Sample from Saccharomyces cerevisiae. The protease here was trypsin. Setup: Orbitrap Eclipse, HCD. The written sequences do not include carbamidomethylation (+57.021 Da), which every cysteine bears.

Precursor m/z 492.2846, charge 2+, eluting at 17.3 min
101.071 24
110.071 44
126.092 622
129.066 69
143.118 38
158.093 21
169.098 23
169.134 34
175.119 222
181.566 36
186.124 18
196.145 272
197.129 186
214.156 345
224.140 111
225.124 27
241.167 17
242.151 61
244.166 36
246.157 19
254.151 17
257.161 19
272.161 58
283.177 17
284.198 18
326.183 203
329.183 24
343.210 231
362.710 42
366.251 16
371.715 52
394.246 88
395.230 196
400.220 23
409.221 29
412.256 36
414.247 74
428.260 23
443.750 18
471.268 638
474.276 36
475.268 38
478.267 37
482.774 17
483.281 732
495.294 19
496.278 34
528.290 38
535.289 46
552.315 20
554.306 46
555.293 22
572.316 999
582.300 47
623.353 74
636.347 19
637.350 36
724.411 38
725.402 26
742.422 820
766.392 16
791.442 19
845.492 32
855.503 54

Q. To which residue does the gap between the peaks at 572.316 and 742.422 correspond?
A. That is a gap of 170.106, so it matches lysine (K) with acetylation (residue mass 170.106).

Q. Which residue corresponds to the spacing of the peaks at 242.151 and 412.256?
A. Gap of 170.105 observed, consistent with residue mass 170.106 for lysine (K) with acetylation.

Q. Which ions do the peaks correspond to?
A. y1 +R at 175.12, y2 +A at 246.16, y3 +P at 343.21, y4 +A at 414.25, y5 +G at 471.27, y6 +T at 572.32, y7 +K[Acetyl] at 742.42, y7++ at 371.72, y8 +I at 855.50, y8++ at 428.26, b2 +QI at 242.15, b3 +K[Acetyl] at 412.26, y1-NH3 at 158.09, y3-NH3 at 326.18, y6-H2O at 554.31, y6-NH3 at 555.29, y7-H2O at 724.41, y7-NH3 at 725.40, y7-H2O++ at 362.71, b2-H2O at 224.14, b2-NH3 at 225.12, b3-H2O at 394.25, b3-NH3 at 395.23, b4-H2O at 495.29, b4-NH3 at 496.28, b5-H2O at 552.32, b6-H2O at 623.35, b8-H2O at 791.44, a1 at 101.07, a2 at 214.16, parent-H2O++ at 483.28, int. GA at 129.07, int. AP at 169.10, int. K[Acetyl]T-CO at 244.17, int. K[Acetyl]T-H2O at 254.15, int. K[Acetyl]T at 272.16, int. IK[Acetyl] at 284.20, int. K[Acetyl]TG at 329.18, int. K[Acetyl]TGA at 400.22, imm. K(ac)-NH3 at 126.09, imm. K(ac) at 143.12

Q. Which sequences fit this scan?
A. QIK[Acetyl]TGAPAR (high, 90%)

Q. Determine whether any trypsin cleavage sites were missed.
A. Count: 0.

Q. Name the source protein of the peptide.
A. Enolase 1 (ENO1, P00924), residues 395 to 403 (not unique: other genes encoding it, 1).

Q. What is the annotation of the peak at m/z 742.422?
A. At m/z 742.422: y7, corresponding to the last 7 residues (KTGAPAR), charge 1+.